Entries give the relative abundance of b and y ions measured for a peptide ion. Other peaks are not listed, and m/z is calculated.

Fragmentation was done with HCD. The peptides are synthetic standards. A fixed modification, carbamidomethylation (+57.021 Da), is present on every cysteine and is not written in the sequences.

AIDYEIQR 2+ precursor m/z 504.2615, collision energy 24
#1 175.12 , 3 <y1>
#2 185.13 , 26 <b2>
#3 300.16 , 14 <b3>
#4 303.18 , 3 <y2>
#5 354.69 , 1 <y5++>
#6 412.20 , 1 <y6++>
#7 416.26 , 8 <y3>
#8 463.22 , 1 <b4>
#9 468.74 , 3 <y7++>
#10 545.30 , 13 <y4>
#11 592.26 , 2 <b5>
#12 705.35 , 1 <b6>
#13 708.37 , 21 <y5>
#14 823.39 , 100 <y6>
#15 833.40 , 1 <b7>
#16 936.48 , 1 <y7>

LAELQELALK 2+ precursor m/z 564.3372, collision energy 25
#1 147.11 , 42 <y1>
#2 185.13 , 100 <b2>
#3 260.20 , 20 <y2>
#4 314.17 , 51 <b3>
#5 331.23 , 16 <y3>
#6 427.26 , 16 <b4>
#7 472.28 , 19 <y8++>
#8 507.80 , 29 <y9++>
#9 573.36 , 16 <y5>
#10 701.42 , 51 <y6>
#11 797.44 , 14 <b7>
#12 814.50 , 57 <y7>
#13 943.55 , 85 <y8>
#14 1014.58 , 25 <y9>

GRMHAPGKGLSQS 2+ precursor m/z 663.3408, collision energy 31
#1 482.23 , 37 <b4>
#2 503.27 , 49 <b10++>
#3 546.79 , 43 <b11++>
#4 553.27 , 100 <b5>
#5 610.82 , 77 <b12++>
#6 773.42 , 87 <y8>
#7 835.44 , 30 <b8>
#8 1092.57 , 24 <b11>

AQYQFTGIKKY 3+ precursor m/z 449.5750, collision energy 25
#1 182.08 , 3 <y1>
#2 200.10 , 27 <b2>
#3 304.69 , 1 <y5++>
#4 310.18 , 5 <y2>
#5 355.22 , 2 <y6++>
#6 363.17 , 1 <b3>
#7 428.75 , 7 <y7++>
#8 438.27 , 2 <y3>
#9 491.22 , 1 <b4>
#10 492.78 , 11 <y8++>
#11 551.36 , 1 <y4>
#12 574.31 , 100 <y9++>
#13 608.38 , 7 <y5>
#14 638.34 , 6 <y10++>
#15 709.42 , 8 <y6>
#16 856.49 , 22 <y7>
#17 984.55 , 2 <y8>

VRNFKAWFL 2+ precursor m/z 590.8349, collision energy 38
#1 132.10 , 17 <y1>
#2 256.18 , 15 <b2>
#3 279.17 , 58 <y2>
#4 323.20 , 8 <b5++>
#5 358.71 , 30 <b6++>
#6 370.22 , 17 <b3>
#7 451.75 , 19 <b7++>
#8 517.29 , 36 <b4>
#9 525.29 , 14 <b8++>
#10 645.38 , 100 <b5>
#11 716.42 , 95 <b6>
#12 902.50 , 31 <b7>

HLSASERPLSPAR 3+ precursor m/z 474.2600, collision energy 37
#1 175.12 , 44 <y1>
#2 251.15 , 35 <b2>
#3 320.69 , 2 <y6++>
#4 338.18 , 3 <b3>
#5 343.21 , 6 <y3>
#6 398.74 , 10 <y7++>
#7 409.22 , 4 <b4>
#8 430.24 , 9 <y4>
#9 506.78 , 3 <y9++>
#10 539.79 , 4 <b10++>
#11 542.30 , 7 <y10++>
#12 543.32 , 2 <y5>
#13 585.81 , 100 <y11++>
#14 640.38 , 41 <y6>
#15 642.36 , 69 <y12++>

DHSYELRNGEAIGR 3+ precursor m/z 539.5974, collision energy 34
#1 175.12 , 9 <y1>
#2 232.14 , 3 <y2>
#3 253.09 , 71 <b2>
#4 340.13 , 8 <b3>
#5 345.22 , 2 <y3>
#6 416.26 , 7 <y4>
#7 436.74 , 2 <y8++>
#8 451.21 , 1 <b7++>
#9 493.28 , 30 <y9++>
#10 503.19 , 1 <b4>
#11 508.23 , 1 <b8++>
#12 545.30 , 1 <y5>
#13 557.80 , 9 <y10++>
#14 601.27 , 2 <b10++>
#15 602.33 , 3 <y6>
#16 632.23 , 2 <b5>
#17 636.78 , 1 <b11++>
#18 639.33 , 30 <y11++>
#19 682.85 , 100 <y12++>
#20 716.37 , 4 <y7>
#21 721.84 , 1 <b13++>
#22 745.32 , 1 <b6>
#23 751.38 , 1 <y13++>

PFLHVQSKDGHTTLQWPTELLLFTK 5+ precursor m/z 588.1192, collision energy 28
#1 147.11 , 11 <y1>
#2 245.13 , 12 <b2>
#3 248.16 , 17 <y2>
#4 311.20 , 5 <y5++>
#5 358.21 , 5 <b3>
#6 361.70 , 6 <b6++>
#7 367.74 , 4 <y6++>
#8 395.23 , 27 <y3>
#9 416.22 , 9 <b11+++>
#10 449.90 , 10 <b12+++>
#11 483.58 , 8 <b13+++>
#12 495.27 , 13 <b4>
#13 508.31 , 45 <y4>
#14 521.28 , 11 <b14+++>
#15 526.78 , 12 <b9++>
#16 531.32 , 37 <y9++>
#17 555.29 , 15 <b10++>
#18 563.96 , 100 <b15+++>
#19 594.34 , 6 <b5>
#20 621.40 , 49 <y5>
#21 623.82 , 7 <b11++>
#22 625.99 , 31 <b16+++>
#23 658.34 , 11 <b17+++>
#24 724.87 , 11 <b13++>
#25 734.48 , 40 <y6>
#26 781.41 , 21 <b14++>
#27 845.44 , 95 <b15++>
#28 863.52 , 41 <y7>
#29 938.48 , 29 <b16++>
#30 964.57 , 29 <y8>
#31 1061.62 , 19 <y9>
#32 1102.05 , 5 <b19++>

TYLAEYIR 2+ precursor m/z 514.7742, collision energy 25
#1 175.12 , 4 <y1>
#2 265.12 , 93 <b2>
#3 288.20 , 3 <y2>
#4 290.66 , 1 <y4++>
#5 326.18 , 1 <y5++>
#6 378.20 , 18 <b3>
#7 382.72 , 8 <y6++>
#8 449.24 , 3 <b4>
#9 451.27 , 10 <y3>
#10 464.25 , 4 <y7++>
#11 578.28 , 1 <b5>
#12 580.31 , 20 <y4>
#13 651.35 , 63 <y5>
#14 741.35 , 1 <b6>
#15 764.43 , 100 <y6>
#16 854.43 , 1 <b7>
#17 927.49 , 3 <y7>

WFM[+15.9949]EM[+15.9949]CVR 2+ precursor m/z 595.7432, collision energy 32
#1 175.12 , 46 <y1>
#2 274.19 , 14 <y2>
#3 334.15 , 26 <b2>
#4 355.65 , 2 <y5++>
#5 429.17 , 17 <y6++>
#6 434.22 , 43 <y3>
#7 481.19 , 12 <b3>
#8 502.70 , 22 <y7++>
#9 581.25 , 38 <y4>
#10 610.23 , 2 <b4>
#11 710.30 , 90 <y5>
#12 857.33 , 100 <y6>
#13 1004.40 , 65 <y7>

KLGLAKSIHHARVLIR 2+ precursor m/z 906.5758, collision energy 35
#1 175.12 , 100 <y1>
#2 483.33 , 21 <b5>
#3 601.37 , 9 <y10++>
#4 611.42 , 16 <b6>
#5 656.90 , 11 <b12++>
#6 665.41 , 14 <y11++>
#7 700.93 , 11 <y12++>
#8 762.98 , 17 <b14++>
#9 785.99 , 22 <y14++>
#10 811.54 , 11 <b8>
#11 819.52 , 17 <b15++>
#12 842.53 , 35 <y15++>
#13 864.55 , 11 <y7>
#14 948.60 , 14 <b9>
#15 1001.61 , 13 <y8>
#16 1085.66 , 13 <b10>
#17 1329.82 , 11 <y11>

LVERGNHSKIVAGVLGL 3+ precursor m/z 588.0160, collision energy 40
#1 132.10 , 100 <y1>
#2 189.12 , 87 <y2>
#3 213.16 , 18 <b2>
#4 302.21 , 9 <y3>
#5 403.72 , 14 <b7++>
#6 447.23 , 21 <b8++>
#7 498.30 , 6 <b4>
#8 511.28 , 29 <b9++>
#9 567.82 , 23 <b10++>
#10 617.36 , 16 <b11++>
#11 652.88 , 8 <b12++>
#12 669.37 , 20 <b6>
#13 681.39 , 26 <b13++>
#14 730.92 , 7 <b14++>
#15 806.43 , 41 <b7>
#16 893.46 , 27 <b8>
#17 1021.55 , 7 <b9>
#18 1134.64 , 4 <b10>